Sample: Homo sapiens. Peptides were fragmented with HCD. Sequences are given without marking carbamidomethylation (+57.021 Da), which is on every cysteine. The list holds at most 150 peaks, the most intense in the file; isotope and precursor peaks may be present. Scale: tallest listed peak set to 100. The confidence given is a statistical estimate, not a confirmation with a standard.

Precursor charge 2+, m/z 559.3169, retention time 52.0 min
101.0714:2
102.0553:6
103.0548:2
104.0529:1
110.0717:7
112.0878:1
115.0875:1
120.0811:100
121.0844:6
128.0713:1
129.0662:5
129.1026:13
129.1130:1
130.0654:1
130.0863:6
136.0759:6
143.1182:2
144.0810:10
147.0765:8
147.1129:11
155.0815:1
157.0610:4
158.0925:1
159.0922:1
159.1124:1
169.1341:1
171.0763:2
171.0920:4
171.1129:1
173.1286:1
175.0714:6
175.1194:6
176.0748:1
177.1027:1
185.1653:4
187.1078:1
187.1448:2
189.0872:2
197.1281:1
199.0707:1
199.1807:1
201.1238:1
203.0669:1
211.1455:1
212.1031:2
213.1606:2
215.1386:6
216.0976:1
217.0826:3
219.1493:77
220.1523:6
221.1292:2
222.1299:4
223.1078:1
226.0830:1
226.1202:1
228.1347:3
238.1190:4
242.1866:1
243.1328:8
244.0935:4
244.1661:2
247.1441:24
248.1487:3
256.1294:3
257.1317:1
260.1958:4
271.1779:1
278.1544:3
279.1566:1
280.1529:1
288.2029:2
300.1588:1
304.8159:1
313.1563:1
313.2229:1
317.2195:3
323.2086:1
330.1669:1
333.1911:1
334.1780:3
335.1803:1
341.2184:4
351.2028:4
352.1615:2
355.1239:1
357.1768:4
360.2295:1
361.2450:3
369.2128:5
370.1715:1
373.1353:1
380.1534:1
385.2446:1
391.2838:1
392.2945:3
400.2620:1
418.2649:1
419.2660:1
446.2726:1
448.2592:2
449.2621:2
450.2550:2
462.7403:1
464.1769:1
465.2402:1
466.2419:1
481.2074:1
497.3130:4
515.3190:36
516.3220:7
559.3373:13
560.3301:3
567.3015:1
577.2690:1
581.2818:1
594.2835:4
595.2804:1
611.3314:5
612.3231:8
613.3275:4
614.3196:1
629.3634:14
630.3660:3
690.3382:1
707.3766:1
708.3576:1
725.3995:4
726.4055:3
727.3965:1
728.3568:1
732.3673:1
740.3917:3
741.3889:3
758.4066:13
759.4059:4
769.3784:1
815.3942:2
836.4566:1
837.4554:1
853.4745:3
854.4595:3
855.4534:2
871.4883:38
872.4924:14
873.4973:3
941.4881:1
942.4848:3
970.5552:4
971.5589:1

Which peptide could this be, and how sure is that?
FVLENPGTIK
Confidence: almost certain, 99%

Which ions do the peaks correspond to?
102.0553,immonium E
120.0811,immonium F
121.0844,immonium F isotope
129.1026,y1-H2O
130.0863,y1-NH3
147.1129,y1
155.0815,PG internal
185.1653,VL-CO internal
187.1448,TI-CO internal
197.1281,TI-H2O internal
212.1031,NP internal
213.1606,VL internal
215.1386,TI internal
216.0976,EN-CO internal
219.1493,a2
220.1523,a2 isotope
226.0830,EN-H2O internal
238.1190,PGT-H2O internal
242.1866,y2-H2O
243.1328,LE internal
244.0935,EN internal
247.1441,b2
248.1487,b2 isotope
256.1294,PGT internal
257.1317,PGT internal isotope
260.1958,y2
357.1768,LEN internal
360.2295,b3
361.2450,y3
369.2128,PGTI internal
370.1715,NPGT internal
418.2649,y4
497.3130,y5-H2O
515.3190,y5
516.3220,y5 isotope
629.3634,y6
630.3660,y6 isotope
740.3917,y7-H2O
741.3889,y7-H2O isotope
758.4066,y7
759.4059,y7 isotope
853.4745,y8-H2O
854.4595,y8-NH3
871.4883,y8
872.4924,y8 isotope
873.4973,y8 2nd isotope
970.5552,y9
971.5589,y9 isotope

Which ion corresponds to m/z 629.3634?
m/z 629.3634 is due to y6, that is, the last 6 residues (NPGTIK), charge 1+.

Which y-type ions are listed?
y1, y2, y3, y4, y5, y6, y7, y8 and y9.

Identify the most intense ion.
m/z 120.0811 is immonium F: the immonium ion of phenylalanine.